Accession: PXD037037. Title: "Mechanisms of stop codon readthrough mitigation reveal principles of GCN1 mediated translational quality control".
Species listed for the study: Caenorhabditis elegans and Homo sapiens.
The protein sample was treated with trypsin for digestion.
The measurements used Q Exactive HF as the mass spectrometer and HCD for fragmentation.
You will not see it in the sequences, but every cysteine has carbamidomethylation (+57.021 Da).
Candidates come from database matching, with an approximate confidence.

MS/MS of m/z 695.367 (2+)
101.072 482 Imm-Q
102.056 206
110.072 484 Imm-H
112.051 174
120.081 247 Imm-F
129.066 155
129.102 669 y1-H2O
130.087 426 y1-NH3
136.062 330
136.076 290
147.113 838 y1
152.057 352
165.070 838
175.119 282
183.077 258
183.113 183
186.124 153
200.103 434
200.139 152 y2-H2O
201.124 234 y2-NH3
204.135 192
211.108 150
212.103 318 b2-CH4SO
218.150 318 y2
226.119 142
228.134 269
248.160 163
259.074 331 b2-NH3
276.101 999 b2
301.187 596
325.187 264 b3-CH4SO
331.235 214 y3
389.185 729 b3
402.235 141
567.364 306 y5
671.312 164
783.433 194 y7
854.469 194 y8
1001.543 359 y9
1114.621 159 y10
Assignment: M(+15.99)QIFATN(+0.98)HVIAK [0.98]
PTMs: oxidation on M1 and deamidation on N7
Monoisotopic mass: 1388.7122 Da
Share of listed intensity explained: 59%
Bonds covered: 8 of 11
Measured neutral mass: 1388.719 Da
Stretches of unproven order: M1-Q2, T6-N7, H8-V9